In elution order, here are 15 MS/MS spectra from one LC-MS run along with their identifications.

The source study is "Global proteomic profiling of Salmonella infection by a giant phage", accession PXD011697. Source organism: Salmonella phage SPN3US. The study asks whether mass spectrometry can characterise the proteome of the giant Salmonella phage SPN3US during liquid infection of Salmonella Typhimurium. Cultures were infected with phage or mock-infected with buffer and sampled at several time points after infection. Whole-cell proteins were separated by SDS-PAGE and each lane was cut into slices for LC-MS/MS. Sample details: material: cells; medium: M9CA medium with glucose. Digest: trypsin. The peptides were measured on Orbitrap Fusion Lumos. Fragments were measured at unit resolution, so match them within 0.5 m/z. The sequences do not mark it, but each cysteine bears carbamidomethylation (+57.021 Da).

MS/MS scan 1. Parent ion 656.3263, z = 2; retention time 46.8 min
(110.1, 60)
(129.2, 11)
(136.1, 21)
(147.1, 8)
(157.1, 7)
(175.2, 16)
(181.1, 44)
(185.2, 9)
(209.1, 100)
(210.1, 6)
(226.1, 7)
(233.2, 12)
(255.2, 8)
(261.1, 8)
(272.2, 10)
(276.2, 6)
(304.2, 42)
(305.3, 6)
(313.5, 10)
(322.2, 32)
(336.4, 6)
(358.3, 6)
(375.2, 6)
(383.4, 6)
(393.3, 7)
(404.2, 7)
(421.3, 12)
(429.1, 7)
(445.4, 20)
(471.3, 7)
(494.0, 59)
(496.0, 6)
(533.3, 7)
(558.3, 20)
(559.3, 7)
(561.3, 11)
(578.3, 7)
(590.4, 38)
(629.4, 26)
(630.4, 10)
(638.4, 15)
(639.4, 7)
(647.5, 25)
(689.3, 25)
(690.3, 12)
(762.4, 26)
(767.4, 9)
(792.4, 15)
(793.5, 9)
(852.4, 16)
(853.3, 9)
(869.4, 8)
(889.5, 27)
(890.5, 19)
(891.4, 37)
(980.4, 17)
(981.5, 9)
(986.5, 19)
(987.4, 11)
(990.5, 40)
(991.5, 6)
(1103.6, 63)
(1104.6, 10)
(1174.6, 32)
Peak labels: 175.2 (y1 +R); 276.2 (y2 +T); 404.2 (y3 +Q); 590.4 (y4 +W); 762.4 (y6 +GD); 891.4 (y7 +E); 990.5 (y8 +V); 496.0 (y8++); 1103.6 (y9 +L); 1174.6 (y10 +A); 209.1 (b2 +HA); 322.2 (b3 +L); 421.3 (b4 +V); 157.1 (y1-H2O); 181.1 (a2); 393.3 (a4); 304.2 (b3-H2O or b6++); 647.5 (parent-H2O++); 991.5 (y8 M+1); 1104.6 (y9 M+1)
Likeliest peptide: HALVEGDWQTR (secure, 99%)
PTMs: none
Share of listed intensity explained: 48%
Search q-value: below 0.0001

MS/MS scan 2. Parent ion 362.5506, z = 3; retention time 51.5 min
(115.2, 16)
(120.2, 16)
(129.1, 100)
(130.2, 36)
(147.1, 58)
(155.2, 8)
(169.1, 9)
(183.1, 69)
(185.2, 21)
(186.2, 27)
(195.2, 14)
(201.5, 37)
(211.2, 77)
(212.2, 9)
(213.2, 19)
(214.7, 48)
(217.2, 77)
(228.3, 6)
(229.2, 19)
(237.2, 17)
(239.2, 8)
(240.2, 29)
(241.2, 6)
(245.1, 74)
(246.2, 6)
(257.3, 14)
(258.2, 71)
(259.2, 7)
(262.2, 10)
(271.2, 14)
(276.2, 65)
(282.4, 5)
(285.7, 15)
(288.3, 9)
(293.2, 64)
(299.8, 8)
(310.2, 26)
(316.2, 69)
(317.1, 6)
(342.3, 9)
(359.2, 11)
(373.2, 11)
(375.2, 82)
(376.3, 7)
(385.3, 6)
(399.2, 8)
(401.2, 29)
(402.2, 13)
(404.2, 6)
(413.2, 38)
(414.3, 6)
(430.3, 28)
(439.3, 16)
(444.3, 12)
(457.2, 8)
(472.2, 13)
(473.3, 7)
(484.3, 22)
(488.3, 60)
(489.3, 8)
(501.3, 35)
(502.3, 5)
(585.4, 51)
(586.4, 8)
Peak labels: 147.1 (y1 +K); 276.2 (y2 +E); 375.2 (y3 +V); 488.3 (y4 +L); 585.4 (y5 +P); 293.2 (y5++); 186.2 (b2 +GK); 430.3 (b4 +PF); 501.3 (b5 +A); 299.8 (b6++ +P); 129.1 (y1-H2O); 169.1 (b2-NH3); 413.2 (b4-NH3); 120.2 (F immonium); 376.3 (y3 M+1); 414.3 (b4-NH3 M+1); 489.3 (y4 M+1); 502.3 (b5 M+1); 586.4 (y5 M+1)
Likeliest peptide: GKPFAPLVEK (secure, 99%)
PTMs: none
Share of listed intensity explained: 40%
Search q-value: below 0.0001

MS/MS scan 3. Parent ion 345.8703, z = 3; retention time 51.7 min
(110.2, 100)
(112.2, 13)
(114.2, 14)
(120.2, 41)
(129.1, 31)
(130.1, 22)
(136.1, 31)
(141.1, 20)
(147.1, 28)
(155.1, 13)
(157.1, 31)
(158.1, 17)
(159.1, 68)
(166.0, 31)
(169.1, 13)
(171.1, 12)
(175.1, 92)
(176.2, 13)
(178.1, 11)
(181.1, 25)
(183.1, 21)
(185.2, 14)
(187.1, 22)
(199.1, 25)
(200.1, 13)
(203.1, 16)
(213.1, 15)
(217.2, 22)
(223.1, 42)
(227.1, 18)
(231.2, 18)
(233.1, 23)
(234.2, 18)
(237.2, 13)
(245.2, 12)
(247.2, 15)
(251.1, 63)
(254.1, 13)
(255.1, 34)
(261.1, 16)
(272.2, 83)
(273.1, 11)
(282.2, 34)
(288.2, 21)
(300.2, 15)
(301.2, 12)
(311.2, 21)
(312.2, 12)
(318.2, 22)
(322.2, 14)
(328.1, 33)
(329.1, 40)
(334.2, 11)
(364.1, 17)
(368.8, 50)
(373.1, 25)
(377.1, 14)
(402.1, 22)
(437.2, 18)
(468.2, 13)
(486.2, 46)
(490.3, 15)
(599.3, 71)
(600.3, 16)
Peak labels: 175.1 (y1 +R); 272.2 (y2 +P); 373.1 (y3 +T); 486.2 (y4 +L); 599.3 (y5 +L); 368.8 (y6++ +H); 437.2 (b4); 254.1 (y2-H2O); 159.1 (a2); 300.2 (y5++ or b3); 110.2 (H immonium); 600.3 (y5 M+1)
Likeliest peptide: DAIHLLTPR (secure, 99%)
PTMs: none
Share of listed intensity explained: 35%
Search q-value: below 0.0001

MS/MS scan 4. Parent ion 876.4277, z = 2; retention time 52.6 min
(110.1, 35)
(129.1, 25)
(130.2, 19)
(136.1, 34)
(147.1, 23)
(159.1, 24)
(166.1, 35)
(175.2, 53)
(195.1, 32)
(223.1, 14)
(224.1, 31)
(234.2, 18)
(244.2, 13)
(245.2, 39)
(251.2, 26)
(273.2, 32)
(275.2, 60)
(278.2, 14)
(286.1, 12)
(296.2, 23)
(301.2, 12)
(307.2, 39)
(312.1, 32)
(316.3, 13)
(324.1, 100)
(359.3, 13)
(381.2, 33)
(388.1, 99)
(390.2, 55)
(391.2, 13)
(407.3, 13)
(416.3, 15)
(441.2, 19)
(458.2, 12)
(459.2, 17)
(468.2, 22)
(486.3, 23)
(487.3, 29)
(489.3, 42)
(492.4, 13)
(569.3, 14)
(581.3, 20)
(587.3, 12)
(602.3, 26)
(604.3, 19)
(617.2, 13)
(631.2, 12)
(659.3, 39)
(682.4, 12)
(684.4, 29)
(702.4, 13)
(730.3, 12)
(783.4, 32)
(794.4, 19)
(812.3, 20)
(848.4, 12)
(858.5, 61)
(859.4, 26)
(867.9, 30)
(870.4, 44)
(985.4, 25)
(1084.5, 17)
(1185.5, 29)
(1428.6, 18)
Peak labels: 175.2 (y1 +R); 312.1 (y2 +H); 441.2 (y3 +E); 569.3 (y4 +Q); 682.4 (y5 +I); 783.4 (y6 +T); 870.4 (y7 +S); 985.4 (y8 +D); 1084.5 (y9 +V); 1185.5 (y10 +T); 1428.6 (y13 +GSV); 324.1 (b2 +WH); 381.2 (b3 +G); 468.2 (b4 +S); 296.2 (a2); 110.1 (H immonium)
Likeliest peptide: WHGSVTVDSTIQEHR (secure, 99%)
PTMs: none
Share of listed intensity explained: 29%
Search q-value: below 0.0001

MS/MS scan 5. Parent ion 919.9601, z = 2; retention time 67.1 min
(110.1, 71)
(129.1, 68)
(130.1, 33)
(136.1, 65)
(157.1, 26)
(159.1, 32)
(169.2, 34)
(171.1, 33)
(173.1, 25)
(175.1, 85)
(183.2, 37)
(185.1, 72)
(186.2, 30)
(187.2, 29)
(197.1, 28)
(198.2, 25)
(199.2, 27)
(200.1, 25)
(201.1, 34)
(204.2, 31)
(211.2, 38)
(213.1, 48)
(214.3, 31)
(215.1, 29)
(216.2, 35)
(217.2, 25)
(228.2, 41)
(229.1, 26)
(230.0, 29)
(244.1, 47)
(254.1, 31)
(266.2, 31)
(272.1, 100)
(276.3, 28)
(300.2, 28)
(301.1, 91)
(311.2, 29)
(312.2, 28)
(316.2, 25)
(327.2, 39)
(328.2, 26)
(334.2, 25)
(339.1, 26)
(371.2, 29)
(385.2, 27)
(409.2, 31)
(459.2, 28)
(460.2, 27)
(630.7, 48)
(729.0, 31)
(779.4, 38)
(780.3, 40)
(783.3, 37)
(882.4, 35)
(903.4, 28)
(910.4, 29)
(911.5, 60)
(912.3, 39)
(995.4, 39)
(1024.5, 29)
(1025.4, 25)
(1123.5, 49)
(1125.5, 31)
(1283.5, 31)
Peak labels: 175.1 (y1 +R); 779.4 (y6); 910.4 (y7 +M); 213.1 (b2 +VL); 327.2 (b3 +N); 157.1 (y1-H2O); 185.1 (a2)
Likeliest peptide: VLNTESATLMSQFNQR (probable, 90%)
PTMs: none
Share of listed intensity explained: 14%
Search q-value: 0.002

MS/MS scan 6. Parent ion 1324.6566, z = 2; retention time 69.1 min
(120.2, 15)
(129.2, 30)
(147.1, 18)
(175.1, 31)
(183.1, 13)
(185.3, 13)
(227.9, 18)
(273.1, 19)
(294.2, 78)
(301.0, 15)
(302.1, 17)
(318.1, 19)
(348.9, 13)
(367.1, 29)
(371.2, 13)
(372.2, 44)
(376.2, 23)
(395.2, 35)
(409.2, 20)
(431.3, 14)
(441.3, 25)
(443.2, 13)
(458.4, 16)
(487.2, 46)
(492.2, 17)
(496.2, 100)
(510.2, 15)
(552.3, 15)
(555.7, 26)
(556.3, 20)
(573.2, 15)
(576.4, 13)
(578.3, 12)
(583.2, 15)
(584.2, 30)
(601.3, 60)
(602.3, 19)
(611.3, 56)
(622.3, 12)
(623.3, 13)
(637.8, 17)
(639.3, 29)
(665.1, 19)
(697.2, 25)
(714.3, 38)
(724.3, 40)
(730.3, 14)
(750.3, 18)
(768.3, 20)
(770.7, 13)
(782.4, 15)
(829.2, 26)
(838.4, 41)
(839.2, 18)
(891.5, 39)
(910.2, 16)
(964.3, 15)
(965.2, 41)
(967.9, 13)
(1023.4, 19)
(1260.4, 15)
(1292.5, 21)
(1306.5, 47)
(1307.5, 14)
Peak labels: 147.1 (y1 +K); 367.1 (y3 +GY); 552.3 (y5 +GQ); 639.3 (y6 +S); 768.3 (y7 +E); 910.2 (y9 +AA); 1023.4 (y10 +L); 891.5 (b7); 622.3 (y6-NH3); 129.2 (a1); 371.2 (a3); 750.3 (a6 or y7-H2O)
Likeliest peptide: RLEHELISM[+15.9949]SANDILAAESGQGYK (probable, 90%)
PTMs: oxidation on M9
Share of listed intensity explained: 16%
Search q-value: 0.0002

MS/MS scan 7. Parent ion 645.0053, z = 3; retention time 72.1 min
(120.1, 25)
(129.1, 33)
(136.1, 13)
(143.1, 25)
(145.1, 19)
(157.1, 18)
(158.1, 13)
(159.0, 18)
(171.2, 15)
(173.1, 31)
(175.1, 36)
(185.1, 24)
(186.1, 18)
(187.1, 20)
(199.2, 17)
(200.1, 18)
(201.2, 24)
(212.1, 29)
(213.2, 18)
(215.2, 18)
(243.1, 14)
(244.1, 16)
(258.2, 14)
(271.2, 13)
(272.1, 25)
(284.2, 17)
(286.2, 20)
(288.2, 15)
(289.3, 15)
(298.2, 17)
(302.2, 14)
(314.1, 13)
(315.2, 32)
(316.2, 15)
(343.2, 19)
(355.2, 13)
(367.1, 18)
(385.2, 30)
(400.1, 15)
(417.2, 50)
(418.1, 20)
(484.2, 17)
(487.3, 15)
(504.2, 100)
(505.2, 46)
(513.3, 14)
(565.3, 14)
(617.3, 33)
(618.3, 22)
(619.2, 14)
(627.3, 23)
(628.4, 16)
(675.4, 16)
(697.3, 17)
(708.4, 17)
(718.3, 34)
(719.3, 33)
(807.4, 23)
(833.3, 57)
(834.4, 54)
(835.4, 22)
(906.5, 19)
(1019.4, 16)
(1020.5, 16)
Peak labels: 175.1 (y1 +R); 417.2 (y4 +GGQ); 504.2 (y5 +S); 617.3 (y6 +L); 718.3 (y7 +T); 833.3 (y8 +D); 173.1 (b2 +AT); 343.2 (b4 +GI); 157.1 (y1-H2O); 286.2 (y2-NH3); 400.1 (y4-NH3); 487.3 (y5-NH3); 212.1 (b3-H2O); 513.3 (b6-H2O); 145.1 (a2); 315.2 (a4); 505.2 (y5 M+1)
Likeliest peptide: ATGITSLAAQSVDTLSGGQR (probable, 90%)
PTMs: none
Share of listed intensity explained: 39%
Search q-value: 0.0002

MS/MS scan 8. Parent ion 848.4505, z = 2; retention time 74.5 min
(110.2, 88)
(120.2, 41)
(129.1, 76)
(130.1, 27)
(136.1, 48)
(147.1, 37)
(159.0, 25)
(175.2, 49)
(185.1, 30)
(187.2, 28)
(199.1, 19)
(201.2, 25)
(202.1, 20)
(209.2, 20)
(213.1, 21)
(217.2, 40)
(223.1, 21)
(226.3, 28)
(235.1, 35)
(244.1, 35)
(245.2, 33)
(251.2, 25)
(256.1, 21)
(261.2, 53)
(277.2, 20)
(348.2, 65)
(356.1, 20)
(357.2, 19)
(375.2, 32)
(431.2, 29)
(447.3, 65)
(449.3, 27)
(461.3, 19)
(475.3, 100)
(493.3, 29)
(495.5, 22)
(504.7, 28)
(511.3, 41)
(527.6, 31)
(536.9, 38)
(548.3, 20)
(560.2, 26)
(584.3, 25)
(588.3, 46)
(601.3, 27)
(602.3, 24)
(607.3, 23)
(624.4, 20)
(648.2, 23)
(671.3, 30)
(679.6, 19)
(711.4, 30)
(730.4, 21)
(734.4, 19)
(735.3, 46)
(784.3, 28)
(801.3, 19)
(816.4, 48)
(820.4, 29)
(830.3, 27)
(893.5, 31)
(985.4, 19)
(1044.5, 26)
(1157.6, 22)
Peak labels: 147.1 (y1 +K); 261.2 (y2 +N); 348.2 (y3 +S); 511.3 (y4 +Y); 624.4 (y5 +L); 711.4 (y6 +S); 475.3 (b4); 588.3 (b5 +L); 735.3 (b6 +M[+15.9949]); 536.9 (b9++ +IHS); 129.1 (y1-H2O); 607.3 (y5-NH3); 447.3 (a4); 493.3 (y4-H2O or b8++); 110.2 (H immonium); 136.1 (Y immonium)
Likeliest peptide: [-17.0265]-QLLHLM[+15.9949]IHSLYSNK (secure, 99%)
PTMs: cyclisation to pyroglutamate on the N-terminus and oxidation on M6
Share of listed intensity explained: 39%
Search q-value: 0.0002

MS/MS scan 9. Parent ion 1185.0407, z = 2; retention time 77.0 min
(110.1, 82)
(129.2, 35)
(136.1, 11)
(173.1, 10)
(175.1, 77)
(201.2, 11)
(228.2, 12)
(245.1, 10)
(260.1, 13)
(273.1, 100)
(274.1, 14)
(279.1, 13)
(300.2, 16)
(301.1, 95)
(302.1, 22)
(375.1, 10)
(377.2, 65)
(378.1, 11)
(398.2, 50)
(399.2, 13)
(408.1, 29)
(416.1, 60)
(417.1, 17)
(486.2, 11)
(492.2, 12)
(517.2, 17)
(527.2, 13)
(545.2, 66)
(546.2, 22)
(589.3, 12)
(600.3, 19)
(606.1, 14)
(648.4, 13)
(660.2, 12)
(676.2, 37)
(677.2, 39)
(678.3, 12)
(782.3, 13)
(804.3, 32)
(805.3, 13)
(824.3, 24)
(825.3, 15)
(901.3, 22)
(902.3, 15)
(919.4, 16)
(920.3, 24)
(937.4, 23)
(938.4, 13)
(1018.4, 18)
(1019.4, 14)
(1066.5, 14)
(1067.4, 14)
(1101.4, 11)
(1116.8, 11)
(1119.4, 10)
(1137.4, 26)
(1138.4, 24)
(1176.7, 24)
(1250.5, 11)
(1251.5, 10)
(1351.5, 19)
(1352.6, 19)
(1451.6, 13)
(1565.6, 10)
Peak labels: 175.1 (y1 +R); 377.2 (y3 +SD); 492.2 (y4 +D); 606.1 (y5 +N); 677.2 (y6 +A); 824.3 (y7 +F); 937.4 (y8 +L); 1066.5 (y9 +E); 1137.4 (y10 +A); 1250.5 (y11 +I); 1351.5 (y12 +T); 1565.6 (y14 +DV); 301.1 (b2 +HY); 416.1 (b3 +D); 545.2 (b4 +E); 676.2 (b5 +M); 804.3 (b6 +K); 919.4 (b7 +D); 1018.4 (b8 +V); 1119.4 (b9 +T); 589.3 (y5-NH3); 660.2 (y6-NH3); 920.3 (y8-NH3); 398.2 (b3-H2O); 527.2 (b4-H2O); 901.3 (b7-H2O); 1101.4 (b9-H2O); 273.1 (a2); 517.2 (a4); 136.1 (Y immonium); 378.1 (y3 M+1); 399.2 (b3-H2O M+1); 417.1 (b3 M+1); 546.2 (b4 M+1); 678.3 (y6 M+1); 805.3 (b6 M+1); 825.3 (y7 M+1); 938.4 (y8 M+1); 1019.4 (b8 M+1); 1251.5 (y11 M+1); 1352.6 (y12 M+1)
Likeliest peptide: HYDEMKDVTIAELFANDSDR (secure, 99%)
PTMs: none
Share of listed intensity explained: 72%
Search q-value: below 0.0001

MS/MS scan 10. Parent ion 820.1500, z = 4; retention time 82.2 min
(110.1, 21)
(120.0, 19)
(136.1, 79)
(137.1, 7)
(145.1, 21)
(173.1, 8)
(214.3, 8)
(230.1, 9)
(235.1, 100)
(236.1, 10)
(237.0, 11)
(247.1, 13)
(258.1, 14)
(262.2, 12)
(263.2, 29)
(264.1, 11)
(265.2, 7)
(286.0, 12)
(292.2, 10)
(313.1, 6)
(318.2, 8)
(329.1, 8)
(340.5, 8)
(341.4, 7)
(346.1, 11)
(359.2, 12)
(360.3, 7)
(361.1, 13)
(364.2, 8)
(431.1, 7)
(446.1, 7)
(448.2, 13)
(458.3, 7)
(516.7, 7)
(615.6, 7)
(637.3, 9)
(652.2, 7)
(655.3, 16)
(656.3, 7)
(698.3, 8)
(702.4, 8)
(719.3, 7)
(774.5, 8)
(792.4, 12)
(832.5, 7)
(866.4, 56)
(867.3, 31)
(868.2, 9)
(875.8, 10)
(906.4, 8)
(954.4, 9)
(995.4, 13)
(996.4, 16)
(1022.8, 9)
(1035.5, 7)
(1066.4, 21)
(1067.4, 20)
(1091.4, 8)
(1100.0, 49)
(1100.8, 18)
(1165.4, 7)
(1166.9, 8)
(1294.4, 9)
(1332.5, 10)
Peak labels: 448.2 (y3 +LCR); 698.3 (y5 +SY); 866.4 (y7 +PA); 995.4 (y8 +E); 1066.4 (y9 +A); 1165.4 (y10 +V); 954.4 (y16++); 1022.8 (y17++ +H); 1100.0 (y19++ +PG); 263.2 (b2 +VY); 364.2 (b3 +T); 431.1 (y3-NH3); 346.1 (b3-H2O); 235.1 (a2); 110.1 (H immonium); 120.0 (F immonium); 136.1 (Y immonium)
Likeliest peptide: VYTAGEVFNVPGHSEFHLQVAEPASYLCR (secure, 99%)
PTMs: only the fixed ones
Share of listed intensity explained: 49%
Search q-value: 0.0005

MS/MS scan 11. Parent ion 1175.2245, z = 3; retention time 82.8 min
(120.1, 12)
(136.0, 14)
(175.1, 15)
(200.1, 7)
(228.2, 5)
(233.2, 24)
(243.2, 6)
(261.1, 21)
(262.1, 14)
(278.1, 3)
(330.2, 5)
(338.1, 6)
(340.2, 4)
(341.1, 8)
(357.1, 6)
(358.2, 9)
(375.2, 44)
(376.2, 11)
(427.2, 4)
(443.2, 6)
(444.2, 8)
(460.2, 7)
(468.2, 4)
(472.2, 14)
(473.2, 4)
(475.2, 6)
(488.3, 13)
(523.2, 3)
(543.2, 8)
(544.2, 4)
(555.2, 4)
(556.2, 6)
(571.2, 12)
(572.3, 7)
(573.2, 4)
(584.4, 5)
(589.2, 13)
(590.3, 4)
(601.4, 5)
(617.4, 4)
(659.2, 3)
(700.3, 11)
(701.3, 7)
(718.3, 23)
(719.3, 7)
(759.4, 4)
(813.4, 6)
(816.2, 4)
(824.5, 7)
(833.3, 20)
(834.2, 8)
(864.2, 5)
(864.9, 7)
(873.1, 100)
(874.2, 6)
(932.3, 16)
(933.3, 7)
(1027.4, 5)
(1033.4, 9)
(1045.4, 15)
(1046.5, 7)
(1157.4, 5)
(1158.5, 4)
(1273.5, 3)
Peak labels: 175.1 (y1 +R); 338.1 (y2 +Y); 475.2 (y3 +H); 589.2 (y4 +N); 718.3 (y5 +E); 833.3 (y6 +D); 932.3 (y7 +V); 1045.4 (y8 +L); 523.2 (y8++); 824.5 (y13++); 873.1 (y14++ +P); 261.1 (b2 +LF); 375.2 (b3 +N); 488.3 (b4 +L); 601.4 (b5 +L); 571.2 (y4-H2O); 700.3 (y5-H2O); 243.2 (b2-H2O); 357.1 (b3-H2O); 358.2 (b3-NH3); 584.4 (b5-NH3); 233.2 (a2); 460.2 (a4); 120.1 (F immonium); 136.0 (Y immonium); 376.2 (b3 M+1); 590.3 (y4 M+1); 719.3 (y5 M+1); 834.2 (y6 M+1); 933.3 (y7 M+1); 1046.5 (y8 M+1)
Likeliest peptide: LFNLLENNQSQSNGGYPPYNVELVDENHYR (secure, 99%)
PTMs: none
Share of listed intensity explained: 71%
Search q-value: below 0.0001

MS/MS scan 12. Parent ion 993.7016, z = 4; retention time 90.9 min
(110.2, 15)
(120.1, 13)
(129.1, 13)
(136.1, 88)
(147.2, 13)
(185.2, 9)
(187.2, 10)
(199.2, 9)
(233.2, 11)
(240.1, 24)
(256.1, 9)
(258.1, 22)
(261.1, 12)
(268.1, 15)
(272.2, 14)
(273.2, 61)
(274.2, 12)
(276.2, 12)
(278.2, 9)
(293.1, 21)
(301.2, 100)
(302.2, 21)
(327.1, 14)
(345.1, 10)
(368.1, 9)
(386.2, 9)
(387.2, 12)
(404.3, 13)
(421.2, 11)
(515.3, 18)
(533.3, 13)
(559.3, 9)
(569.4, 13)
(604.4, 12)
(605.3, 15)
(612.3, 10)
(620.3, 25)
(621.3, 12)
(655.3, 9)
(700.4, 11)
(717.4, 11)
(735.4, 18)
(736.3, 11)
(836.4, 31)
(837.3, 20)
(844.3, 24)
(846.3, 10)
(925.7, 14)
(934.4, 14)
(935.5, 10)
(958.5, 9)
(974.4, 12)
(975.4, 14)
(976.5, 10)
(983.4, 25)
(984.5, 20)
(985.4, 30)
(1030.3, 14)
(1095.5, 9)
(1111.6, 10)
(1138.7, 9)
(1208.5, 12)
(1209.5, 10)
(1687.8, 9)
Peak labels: 147.2 (y1 +K); 276.2 (y2 +E); 404.3 (y3 +Q); 533.3 (y4 +E); 620.3 (y5 +S); 735.4 (y6 +D); 368.1 (y6++); 836.4 (y7 +T); 983.4 (y8 +F); 1030.3 (y19++); 272.2 (b3 +TGL); 604.4 (b6 +FGQ); 717.4 (b7 +L); 846.3 (b8 +E); 974.4 (b9 +Q); 569.4 (b10++ +Y); 129.1 (y1-H2O); 258.1 (y2-H2O); 386.2 (y3-H2O); 387.2 (y3-NH3); 515.3 (y4-H2O); 700.4 (b7-NH3); 1111.6 (y9 or b21-H2O++); 1208.5 (y10-H2O or b11); 120.1 (F immonium); 136.1 (Y immonium); 621.3 (y5 M+1); 736.3 (y6 M+1); 837.3 (y7 M+1)
Likeliest peptide: TGLFGQLEQYAYEQPSTPTGASAYNADQFTDSEQEK (probable, 90%)
PTMs: none
Share of listed intensity explained: 45%
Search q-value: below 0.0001

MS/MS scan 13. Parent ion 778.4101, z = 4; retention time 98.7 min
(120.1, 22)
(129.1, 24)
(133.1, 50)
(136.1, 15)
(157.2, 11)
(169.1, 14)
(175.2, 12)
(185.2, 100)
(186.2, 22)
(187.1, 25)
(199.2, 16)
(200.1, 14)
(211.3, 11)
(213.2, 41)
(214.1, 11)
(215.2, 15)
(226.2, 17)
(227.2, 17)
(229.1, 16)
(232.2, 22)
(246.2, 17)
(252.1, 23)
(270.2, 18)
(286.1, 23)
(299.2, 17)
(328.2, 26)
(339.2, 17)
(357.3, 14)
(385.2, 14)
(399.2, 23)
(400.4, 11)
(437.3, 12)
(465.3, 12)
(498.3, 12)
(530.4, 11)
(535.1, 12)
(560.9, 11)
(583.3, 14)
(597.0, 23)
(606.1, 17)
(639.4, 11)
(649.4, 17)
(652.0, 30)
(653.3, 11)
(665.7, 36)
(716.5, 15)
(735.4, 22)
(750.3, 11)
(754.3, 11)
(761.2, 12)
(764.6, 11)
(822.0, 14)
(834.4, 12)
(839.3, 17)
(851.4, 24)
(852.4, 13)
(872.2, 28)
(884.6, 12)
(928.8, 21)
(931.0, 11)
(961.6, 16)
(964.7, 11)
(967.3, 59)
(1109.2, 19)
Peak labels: 175.2 (y1 +R); 232.2 (y2 +G); 535.1 (y5 +TSD); 649.4 (y7 +GG); 750.3 (y8 +T); 851.4 (y9 +T); 652.0 (y13++); 928.8 (y26+++); 213.2 (b2 +LV); 328.2 (b3 +D); 399.2 (b4 +A); 498.3 (b5 +V); 157.2 (y1-H2O); 834.4 (y9-NH3); 185.2 (a2); 967.3 (y27+++ or y18-NH3++); 136.1 (Y immonium); 852.4 (y9 M+1)
Likeliest peptide: LVDAVVNAIEHYNEIKPQLLTTGGTSDGR (probable, 90%)
PTMs: none
Share of listed intensity explained: 37%
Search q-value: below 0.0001

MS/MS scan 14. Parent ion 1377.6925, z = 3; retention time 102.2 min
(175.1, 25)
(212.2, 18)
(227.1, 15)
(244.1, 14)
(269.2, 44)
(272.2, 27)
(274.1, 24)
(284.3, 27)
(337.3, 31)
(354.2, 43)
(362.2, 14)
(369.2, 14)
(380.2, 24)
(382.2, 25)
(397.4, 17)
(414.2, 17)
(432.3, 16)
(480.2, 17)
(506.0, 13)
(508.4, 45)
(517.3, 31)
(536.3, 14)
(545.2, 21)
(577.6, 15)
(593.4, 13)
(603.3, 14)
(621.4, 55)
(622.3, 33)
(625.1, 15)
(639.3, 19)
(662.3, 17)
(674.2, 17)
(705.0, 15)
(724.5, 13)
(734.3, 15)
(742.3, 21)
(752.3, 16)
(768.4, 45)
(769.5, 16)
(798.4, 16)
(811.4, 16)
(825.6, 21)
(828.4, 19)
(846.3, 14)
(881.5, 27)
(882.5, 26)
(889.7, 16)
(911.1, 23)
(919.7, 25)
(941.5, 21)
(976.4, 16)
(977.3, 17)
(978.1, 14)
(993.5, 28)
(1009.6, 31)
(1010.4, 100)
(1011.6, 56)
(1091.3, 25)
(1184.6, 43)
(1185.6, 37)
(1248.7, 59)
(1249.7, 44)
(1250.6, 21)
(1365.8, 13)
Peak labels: 175.1 (y1 +R); 274.1 (y2 +V); 662.3 (y5 +M[+15.9949]QI); 1248.7 (y10); 625.1 (y10++); 1009.6 (y18++); 1091.3 (y19++ +Y); 380.2 (b3 +NQH); 508.4 (b4 +Q); 621.4 (b5 +I); 768.4 (b6 +F); 881.5 (b7 +L); 1010.4 (b8 +E); 506.0 (b8++); 919.7 (b16++); 369.2 (y3-H2O); 362.2 (b3-H2O); 603.3 (b5-H2O); 993.5 (b8-NH3); 480.2 (a4); 769.5 (b6 M+1); 1011.6 (b8 M+1); 1249.7 (y10 M+1)
Likeliest peptide: NQHQIFLEPEGLTSNEIYPNGISTSLPFDVQM[+15.9949]QIVR (probable, 90%)
PTMs: oxidation on M32
Share of listed intensity explained: 46%
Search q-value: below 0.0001

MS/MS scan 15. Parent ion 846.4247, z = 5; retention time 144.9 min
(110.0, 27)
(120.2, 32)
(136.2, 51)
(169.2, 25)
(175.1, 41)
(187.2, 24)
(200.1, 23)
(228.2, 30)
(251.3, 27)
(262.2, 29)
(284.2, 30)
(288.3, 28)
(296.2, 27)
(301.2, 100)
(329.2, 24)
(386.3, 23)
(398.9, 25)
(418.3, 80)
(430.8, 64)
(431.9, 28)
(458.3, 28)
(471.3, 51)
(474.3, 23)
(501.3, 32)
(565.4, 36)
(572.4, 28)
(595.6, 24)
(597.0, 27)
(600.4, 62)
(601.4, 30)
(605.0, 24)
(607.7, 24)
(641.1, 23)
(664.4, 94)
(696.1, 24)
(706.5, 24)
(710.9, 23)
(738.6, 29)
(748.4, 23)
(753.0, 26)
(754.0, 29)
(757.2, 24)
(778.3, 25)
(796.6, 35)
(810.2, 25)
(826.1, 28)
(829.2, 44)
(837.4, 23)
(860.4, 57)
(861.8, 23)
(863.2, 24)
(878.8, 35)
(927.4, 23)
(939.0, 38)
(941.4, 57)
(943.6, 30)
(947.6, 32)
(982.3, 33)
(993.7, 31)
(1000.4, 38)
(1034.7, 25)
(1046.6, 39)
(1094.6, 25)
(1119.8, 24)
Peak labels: 175.1 (y1 +R); 418.3 (y4 +GSV); 565.4 (y5 +M[+15.9949]); 664.4 (y6 +V); 860.4 (y8 +PV); 430.8 (y8++); 947.6 (y9 +S); 474.3 (y9++); 1046.6 (y10 +V); 982.3 (y28+++); 301.2 (b2 +YH); 941.4 (b8); 471.3 (b8++); 939.0 (b17++); 1094.6 (b30+++); 110.0 (H immonium); 120.2 (F immonium); 136.2 (Y immonium)
Likeliest peptide: YHM[+15.9949]GFSSDIETEGGLVHLALAFNPSHLEIVSPVVM[+15.9949]GSVR (probable, 90%)
PTMs: oxidation on M3 and oxidation on M35
Share of listed intensity explained: 41%
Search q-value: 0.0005